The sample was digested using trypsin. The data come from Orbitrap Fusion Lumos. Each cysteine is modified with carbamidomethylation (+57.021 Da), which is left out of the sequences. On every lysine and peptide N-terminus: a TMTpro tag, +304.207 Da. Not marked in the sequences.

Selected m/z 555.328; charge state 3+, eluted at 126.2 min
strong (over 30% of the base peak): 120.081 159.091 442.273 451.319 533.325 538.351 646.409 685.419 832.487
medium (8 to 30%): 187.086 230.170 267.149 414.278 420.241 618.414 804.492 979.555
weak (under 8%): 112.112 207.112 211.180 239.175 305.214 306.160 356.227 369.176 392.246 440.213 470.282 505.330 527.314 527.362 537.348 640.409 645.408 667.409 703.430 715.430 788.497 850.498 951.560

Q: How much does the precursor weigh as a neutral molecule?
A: By the relation M = (m/z − 1.00728) × 3, M is 1662.962 Da.

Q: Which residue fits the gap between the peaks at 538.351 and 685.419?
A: Subtraction gives 147.068, which matches the residue mass of phenylalanine (F) (147.068).

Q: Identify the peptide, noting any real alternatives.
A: DLLWFFSK
Match confidence: 99%

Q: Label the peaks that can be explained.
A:
451.319  y1
538.351  y2
685.419  y3
420.241  b1
533.325  b2
646.409  b3
832.487  b4
979.555  b5
667.409  y3-H2O
392.246  a1
505.330  a2
618.414  a3
804.492  a4
951.560  a5
120.081  immonium F
159.091  immonium W
305.214  intact tag

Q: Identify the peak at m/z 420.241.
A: m/z 420.241 is labelled b1, which refers to the first residue (D), charge 1+.